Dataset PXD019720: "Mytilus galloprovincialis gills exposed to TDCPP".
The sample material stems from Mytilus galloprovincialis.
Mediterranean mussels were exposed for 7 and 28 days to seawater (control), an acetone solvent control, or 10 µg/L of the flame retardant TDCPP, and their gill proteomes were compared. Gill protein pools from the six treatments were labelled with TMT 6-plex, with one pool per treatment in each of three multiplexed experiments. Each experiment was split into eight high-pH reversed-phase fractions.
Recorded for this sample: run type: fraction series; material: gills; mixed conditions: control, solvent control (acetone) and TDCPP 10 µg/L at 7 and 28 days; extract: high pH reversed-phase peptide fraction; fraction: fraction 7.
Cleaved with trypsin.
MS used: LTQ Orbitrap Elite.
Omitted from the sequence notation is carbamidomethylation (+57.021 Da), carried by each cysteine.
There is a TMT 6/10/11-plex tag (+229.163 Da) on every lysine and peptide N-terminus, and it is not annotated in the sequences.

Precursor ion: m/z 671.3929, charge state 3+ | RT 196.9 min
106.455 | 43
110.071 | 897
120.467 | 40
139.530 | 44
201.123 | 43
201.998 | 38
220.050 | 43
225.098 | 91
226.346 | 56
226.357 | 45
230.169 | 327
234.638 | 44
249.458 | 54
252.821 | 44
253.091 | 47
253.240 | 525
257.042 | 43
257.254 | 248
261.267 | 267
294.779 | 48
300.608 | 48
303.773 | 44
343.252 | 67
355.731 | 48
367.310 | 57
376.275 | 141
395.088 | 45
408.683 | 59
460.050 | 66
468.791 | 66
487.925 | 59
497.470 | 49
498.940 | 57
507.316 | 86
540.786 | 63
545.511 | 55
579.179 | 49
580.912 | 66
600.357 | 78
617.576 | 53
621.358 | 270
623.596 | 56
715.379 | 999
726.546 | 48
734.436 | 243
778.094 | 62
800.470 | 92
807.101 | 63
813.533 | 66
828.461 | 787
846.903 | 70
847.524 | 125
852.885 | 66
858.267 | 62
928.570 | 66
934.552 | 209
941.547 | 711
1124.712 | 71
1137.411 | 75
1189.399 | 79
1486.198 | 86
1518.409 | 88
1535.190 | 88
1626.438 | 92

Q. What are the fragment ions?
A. 715.38 b4, 110.07 imm. H, 828.46 b5, 941.55 b6, 230.17 whole tag, 621.36 y3, 734.44 y4, 934.55 y6, 376.28 y1, 847.52 y5, 800.47 a5, 225.10 HS internal, 507.32 y2, 600.36 b3, 343.25 b1, 201.12 SL internal

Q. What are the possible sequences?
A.
* IQEDILHSLLNMK | 0.99

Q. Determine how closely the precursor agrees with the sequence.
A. Compared with the calculated m/z (671.3920), the error amounts to +1.3 ppm.

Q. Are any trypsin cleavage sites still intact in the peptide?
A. The peptide contains none.

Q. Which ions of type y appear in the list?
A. y1, y2, y3, y4, y5 and y6.

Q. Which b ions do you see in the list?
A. b1, b3, b4, b5 and b6.